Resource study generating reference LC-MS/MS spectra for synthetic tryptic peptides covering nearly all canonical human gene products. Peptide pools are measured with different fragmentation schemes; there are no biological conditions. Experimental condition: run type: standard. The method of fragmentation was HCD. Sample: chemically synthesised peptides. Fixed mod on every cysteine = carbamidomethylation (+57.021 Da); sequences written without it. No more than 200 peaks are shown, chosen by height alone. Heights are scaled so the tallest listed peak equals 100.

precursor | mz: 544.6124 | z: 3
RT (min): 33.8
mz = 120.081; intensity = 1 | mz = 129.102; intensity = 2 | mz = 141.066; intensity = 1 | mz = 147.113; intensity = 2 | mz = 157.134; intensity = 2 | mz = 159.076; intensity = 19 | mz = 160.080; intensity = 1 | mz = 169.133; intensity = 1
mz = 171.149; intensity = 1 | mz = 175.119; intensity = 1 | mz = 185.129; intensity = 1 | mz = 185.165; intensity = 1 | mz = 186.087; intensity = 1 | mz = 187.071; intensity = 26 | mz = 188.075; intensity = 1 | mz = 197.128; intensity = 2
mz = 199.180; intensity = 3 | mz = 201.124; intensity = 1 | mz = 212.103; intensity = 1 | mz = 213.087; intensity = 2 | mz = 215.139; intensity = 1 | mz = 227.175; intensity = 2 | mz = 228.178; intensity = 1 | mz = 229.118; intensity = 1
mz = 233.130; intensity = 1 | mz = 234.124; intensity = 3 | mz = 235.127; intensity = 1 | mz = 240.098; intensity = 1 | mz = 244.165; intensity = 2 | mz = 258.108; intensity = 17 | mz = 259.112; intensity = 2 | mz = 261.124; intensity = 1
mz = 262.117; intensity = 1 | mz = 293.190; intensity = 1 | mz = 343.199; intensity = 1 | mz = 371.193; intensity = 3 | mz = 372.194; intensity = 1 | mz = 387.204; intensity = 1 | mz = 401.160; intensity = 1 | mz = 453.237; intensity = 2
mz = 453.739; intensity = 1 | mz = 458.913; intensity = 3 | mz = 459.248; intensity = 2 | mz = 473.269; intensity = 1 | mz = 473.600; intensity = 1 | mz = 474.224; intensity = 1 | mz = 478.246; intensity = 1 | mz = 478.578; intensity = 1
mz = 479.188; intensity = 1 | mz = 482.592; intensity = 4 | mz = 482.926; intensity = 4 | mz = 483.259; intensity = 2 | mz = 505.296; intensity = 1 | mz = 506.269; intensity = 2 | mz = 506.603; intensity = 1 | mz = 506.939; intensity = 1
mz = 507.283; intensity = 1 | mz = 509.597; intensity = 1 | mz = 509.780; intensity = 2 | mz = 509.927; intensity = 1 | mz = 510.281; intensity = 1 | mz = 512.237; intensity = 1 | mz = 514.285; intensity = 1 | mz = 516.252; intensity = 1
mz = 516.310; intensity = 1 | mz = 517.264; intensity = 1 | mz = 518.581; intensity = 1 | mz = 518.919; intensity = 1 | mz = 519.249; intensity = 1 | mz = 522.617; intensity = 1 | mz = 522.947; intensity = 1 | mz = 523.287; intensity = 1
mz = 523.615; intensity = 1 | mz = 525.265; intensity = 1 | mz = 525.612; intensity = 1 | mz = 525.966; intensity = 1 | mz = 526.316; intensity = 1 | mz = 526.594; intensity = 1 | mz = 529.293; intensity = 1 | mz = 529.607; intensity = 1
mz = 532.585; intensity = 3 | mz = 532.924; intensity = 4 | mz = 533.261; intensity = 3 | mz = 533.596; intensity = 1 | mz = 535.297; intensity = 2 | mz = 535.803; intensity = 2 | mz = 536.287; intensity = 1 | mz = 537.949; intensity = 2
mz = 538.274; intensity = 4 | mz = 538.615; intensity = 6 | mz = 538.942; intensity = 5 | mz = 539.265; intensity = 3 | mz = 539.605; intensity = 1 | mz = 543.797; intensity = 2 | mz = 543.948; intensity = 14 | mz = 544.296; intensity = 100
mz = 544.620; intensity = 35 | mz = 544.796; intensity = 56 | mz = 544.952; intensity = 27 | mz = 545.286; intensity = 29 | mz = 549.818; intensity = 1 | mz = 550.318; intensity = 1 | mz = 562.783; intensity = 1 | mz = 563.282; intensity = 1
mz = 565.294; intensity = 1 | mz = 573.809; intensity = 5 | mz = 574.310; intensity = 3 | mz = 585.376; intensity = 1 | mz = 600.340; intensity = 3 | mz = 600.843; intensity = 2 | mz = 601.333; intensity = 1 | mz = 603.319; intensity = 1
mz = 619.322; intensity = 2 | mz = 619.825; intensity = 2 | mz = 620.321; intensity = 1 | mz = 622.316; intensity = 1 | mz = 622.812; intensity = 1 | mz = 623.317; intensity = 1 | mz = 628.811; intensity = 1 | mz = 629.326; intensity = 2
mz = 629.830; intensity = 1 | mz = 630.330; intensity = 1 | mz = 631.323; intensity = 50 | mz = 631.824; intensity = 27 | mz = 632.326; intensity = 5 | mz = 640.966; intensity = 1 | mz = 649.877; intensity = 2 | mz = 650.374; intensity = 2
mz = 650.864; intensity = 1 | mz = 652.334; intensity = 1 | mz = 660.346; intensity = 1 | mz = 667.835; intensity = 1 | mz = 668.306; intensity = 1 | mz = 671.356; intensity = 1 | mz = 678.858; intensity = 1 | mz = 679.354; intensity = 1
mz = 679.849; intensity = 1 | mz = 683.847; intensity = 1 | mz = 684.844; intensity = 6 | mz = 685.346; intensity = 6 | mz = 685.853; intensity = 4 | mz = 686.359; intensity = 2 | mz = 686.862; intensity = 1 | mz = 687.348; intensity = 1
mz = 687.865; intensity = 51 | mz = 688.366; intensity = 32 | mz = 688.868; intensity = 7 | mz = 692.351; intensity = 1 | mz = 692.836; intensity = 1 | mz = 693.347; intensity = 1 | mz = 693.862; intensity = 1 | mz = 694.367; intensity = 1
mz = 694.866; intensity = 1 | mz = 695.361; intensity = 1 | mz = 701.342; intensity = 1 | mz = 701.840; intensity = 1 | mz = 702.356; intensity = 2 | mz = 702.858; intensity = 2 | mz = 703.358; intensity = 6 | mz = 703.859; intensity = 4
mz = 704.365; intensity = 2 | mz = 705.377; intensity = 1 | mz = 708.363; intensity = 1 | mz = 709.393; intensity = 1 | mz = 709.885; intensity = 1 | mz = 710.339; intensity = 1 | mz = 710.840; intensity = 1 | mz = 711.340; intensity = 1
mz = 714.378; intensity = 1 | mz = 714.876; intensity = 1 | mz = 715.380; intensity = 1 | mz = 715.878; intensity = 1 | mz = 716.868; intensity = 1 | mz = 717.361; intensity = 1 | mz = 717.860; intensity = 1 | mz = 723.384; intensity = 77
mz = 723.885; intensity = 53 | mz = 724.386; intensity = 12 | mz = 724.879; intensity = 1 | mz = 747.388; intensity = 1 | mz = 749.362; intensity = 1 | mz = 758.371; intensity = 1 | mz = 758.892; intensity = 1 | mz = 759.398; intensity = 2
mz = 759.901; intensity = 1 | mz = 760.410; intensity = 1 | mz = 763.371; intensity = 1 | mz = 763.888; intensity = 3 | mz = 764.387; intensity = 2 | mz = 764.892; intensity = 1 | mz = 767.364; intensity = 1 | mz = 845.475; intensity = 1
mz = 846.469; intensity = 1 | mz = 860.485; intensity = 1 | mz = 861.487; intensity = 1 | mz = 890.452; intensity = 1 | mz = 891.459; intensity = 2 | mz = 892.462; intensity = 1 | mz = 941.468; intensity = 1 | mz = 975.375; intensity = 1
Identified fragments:
| m/z | ion |
|---|---|
| 147.113 | y1 |
| 505.296 | y5 |
| 749.362 | y7 |
| 453.237 | y8++ |
| 509.780 | y9++ |
| 573.809 | y10++ |
| 631.323 | y11++ |
| 687.865 | y12++ |
| 458.913 | y12+++ |
| 723.384 | y13++ |
| 482.592 | y13+++ |
| 506.269 | y14+++ |
| 187.071 | b2 |
| 258.108 | b3 |
| 371.193 | b4 |
| 129.102 | y1-H2O |
| 565.294 | y10-NH3++ |
| 622.316 | y11-H2O++ |
| 678.858 | y12-H2O++ |
| 714.378 | y13-H2O++ |
| 240.098 | b3-H2O |
| 710.339 | b7-NH3 |
| 159.076 | a2 |
| 343.199 | a4 |
| 538.615 | p-H2O+++ |
| 538.942 | p-NH3+++ |
| 157.134 | internal AI-CO |
| 185.129 | internal AI |
| 201.124 | internal TV |
| 229.118 | internal ID |
| 160.080 | a2 isotope |
| 188.075 | b2 isotope |
| 259.112 | b3 isotope |
| 372.194 | b4 isotope |
| 453.739 | y8++ isotope |
| 459.248 | y12+++ isotope |
| 482.926 | y13+++ isotope |
| 483.259 | y13+++ 2nd isotope |
| 506.603 | y14+++ isotope |
| 506.939 | y14+++ 2nd isotope |
| 510.281 | y9++ isotope |
| 574.310 | y10++ isotope |
| 622.812 | y11-H2O++ isotope |
| 623.317 | y11-H2O++ 2nd isotope |
| 631.824 | y11++ isotope |
| 632.326 | y11++ 2nd isotope |
| 679.354 | y12-H2O++ isotope |
| 679.849 | y12-H2O++ 2nd isotope |
| 688.366 | y12++ isotope |
| 688.868 | y12++ 2nd isotope |
| 711.340 | b7-NH3 isotope |
| 714.876 | y13-H2O++ isotope |
| 715.380 | y13-H2O++ 2nd isotope |
| 715.878 | y13-H2O++ 3rd isotope |
| 723.885 | y13++ isotope |
| 724.386 | y13++ 2nd isotope |
Matches:
* DAAIDQLREDASTVK (prob. 0.99)
Mods: none; Chemical formula: C67H114N20O27; Monoisotopic mass: 1630.8162 Da; Error: -0.5 ppm; Backbone bonds with an ion: 10 of 14; Neutral mass: 1630.815 Da